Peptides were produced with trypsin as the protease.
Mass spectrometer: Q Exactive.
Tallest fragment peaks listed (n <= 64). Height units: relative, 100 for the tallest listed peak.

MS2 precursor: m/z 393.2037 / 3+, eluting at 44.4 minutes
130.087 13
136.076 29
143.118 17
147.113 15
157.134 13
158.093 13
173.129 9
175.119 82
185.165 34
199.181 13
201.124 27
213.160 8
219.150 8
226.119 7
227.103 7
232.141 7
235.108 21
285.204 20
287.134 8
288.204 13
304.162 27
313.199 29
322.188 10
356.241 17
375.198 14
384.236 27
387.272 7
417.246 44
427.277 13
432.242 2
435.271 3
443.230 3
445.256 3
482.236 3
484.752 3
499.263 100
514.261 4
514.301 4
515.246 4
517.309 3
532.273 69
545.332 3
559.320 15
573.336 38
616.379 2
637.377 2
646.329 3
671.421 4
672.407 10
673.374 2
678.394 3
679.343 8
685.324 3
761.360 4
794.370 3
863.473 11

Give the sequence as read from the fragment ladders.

The precursor is at m/z 393.2037, its charge is 3+, and its neutral mass is 1176.589 Da.

y series (read from the C-terminus; start 19.018, water plus a proton):
y1 175.119: +156.101 = R
y2 304.162: +129.043 = E
y3 417.246: +113.084 = L/I
y4 532.273: +115.027 = D
y5 679.343: +147.070 = F
y6 794.370: +115.027 = D
From the final y ion to the whole peptide (MH+): 383.23 = unidentified residues

b series read N-terminus first; origin at a proton (1.007):
b? 313.199: +312.192 = perhaps R + R
b? 384.236: +71.037 = A
b? 499.263: +115.027 = D
b? 646.329: +147.066 = F
b? 761.360: +115.031 = D
Gap between the last b ion and the whole peptide (MH+, less water): 398.23 = unidentified residues

Putting the steps together: <312.192>ADFDLER. This is not a full sequence. L = Leu or Ile.

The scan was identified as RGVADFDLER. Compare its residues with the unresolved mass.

The gap of 312.192 is RGV, calculated 312.191.
Its calculated mass is 1176.589 Da, and the precursor gives 1176.589.

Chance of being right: 99%
Matched peaks: 158.093 -> y1-NH3 | 175.119 -> y1 | 285.204 -> a3 | 287.134 -> y2-NH3 | 304.162 -> y2 | 313.199 -> b3 | 356.241 -> a4 | 384.236 -> b4 | 417.246 -> y3 | 482.236 -> b5-NH3 | 499.263 -> b5 | 514.261 -> y4-H2O | 515.246 -> y4-NH3 | 532.273 -> y4 | 646.329 -> b6 | 679.343 -> y5 | 761.360 -> b7 | 794.370 -> y6